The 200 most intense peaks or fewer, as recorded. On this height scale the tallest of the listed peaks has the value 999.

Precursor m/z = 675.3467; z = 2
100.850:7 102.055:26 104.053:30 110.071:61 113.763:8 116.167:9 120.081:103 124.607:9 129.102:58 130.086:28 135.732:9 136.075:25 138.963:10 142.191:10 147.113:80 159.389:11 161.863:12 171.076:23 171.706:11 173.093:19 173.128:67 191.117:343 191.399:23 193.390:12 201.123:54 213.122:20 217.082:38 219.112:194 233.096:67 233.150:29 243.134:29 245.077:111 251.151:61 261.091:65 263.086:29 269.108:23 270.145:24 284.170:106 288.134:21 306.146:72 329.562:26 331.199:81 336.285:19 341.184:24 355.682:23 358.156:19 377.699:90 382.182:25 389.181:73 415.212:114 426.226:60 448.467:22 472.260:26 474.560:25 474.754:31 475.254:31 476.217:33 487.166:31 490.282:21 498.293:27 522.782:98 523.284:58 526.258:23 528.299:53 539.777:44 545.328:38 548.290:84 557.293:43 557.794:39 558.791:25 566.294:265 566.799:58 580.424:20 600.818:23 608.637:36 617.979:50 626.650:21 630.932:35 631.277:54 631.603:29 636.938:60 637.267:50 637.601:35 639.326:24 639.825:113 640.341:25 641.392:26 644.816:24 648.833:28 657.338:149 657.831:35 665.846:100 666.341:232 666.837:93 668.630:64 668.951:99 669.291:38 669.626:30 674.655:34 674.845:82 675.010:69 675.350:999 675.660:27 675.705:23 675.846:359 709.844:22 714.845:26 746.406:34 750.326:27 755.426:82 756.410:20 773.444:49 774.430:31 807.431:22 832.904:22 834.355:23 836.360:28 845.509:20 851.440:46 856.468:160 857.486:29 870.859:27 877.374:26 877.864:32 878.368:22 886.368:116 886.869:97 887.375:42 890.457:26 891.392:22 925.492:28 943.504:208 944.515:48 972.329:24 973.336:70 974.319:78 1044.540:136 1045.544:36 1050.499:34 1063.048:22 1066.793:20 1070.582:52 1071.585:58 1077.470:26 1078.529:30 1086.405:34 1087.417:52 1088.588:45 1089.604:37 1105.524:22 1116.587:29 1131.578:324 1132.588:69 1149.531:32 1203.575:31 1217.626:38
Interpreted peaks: 675.350 parent²⁺, 675.846 parent²⁺ isotope, 191.117 a2, 1131.578 y10, 566.294 y10²⁺, 666.341 parent-H2O²⁺, 943.504 y8, 219.112 b2, 856.468 y7, 1044.540 y9, 415.212 y3, 639.825 y11²⁺, 284.170 y2, 120.081 imm. F, 522.782 y9²⁺, 666.837 parent-H2O²⁺ isotope, 755.426 y6, 147.113 y1, 389.181 b4-H2O, 306.146 b3, 1132.588 y10 isotope, 110.071 imm. H, 129.102 y1-H2O, 523.284 y9²⁺ isotope, 566.799 y10²⁺ isotope, 528.299 y4, 944.515 y8 isotope, 557.293 y10-H2O²⁺, 557.794 y10-H2O²⁺ isotope, 1045.544 y9 isotope, 476.217 b5-H2O, 1203.575 b11, 104.053 imm. M, 925.492 y8-H2O, 130.086 y1-NH3, 641.392 y5, 472.260 y8²⁺, 269.108 internal-MH, 288.134 b3-H2O
Possible peptides:
- AFSTSTNLIMHK: secure
Formula: C59H96N16O18S
Theoretical neutral mass: 1348.6809 Da
Matched intensity: 53%
Backbone bonds with an ion: 11 of 11
Measured neutral mass: 1348.679 Da

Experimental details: Sample conditions: run type: standard. Tandem mass spectra were obtained by HCD. The sample consists of synthetic peptides.